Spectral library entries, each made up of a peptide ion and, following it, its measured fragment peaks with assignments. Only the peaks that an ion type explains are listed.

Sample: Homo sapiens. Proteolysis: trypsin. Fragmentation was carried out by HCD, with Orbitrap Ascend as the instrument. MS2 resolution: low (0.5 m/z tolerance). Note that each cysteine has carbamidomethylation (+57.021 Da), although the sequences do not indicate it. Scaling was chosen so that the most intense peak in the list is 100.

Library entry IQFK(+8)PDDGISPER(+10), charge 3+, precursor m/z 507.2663
185.1 98 y1
411.3 32 y3
498.2 98 y4
557.4 26 y10-H2O++
611.3 34 y5
668.5 44 y6 or b12++
783.4 34 y7
995.5 100 y9
Chance of being right: 99%

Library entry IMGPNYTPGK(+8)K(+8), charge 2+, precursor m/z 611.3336
136.1 8 immonium Y
137.1 37 y1-H2O
155.1 7 y1
217.1 49 a2
245.0 8 b2
291.1 16 y2
445.3 49 y4
452.0 10 y8-H2O++
460.7 27 y8++
480.3 23 y9-H2O++
489.3 54 y9++
496.3 7 b5-NH3
546.4 21 y5
554.8 26 y10++
602.5 8 precursor-H2O++
709.4 17 y6
823.4 20 y7
920.6 16 y8
959.5 14 y9-H2O
977.6 100 y9
1108.6 19 y10
Chance of being right: 99%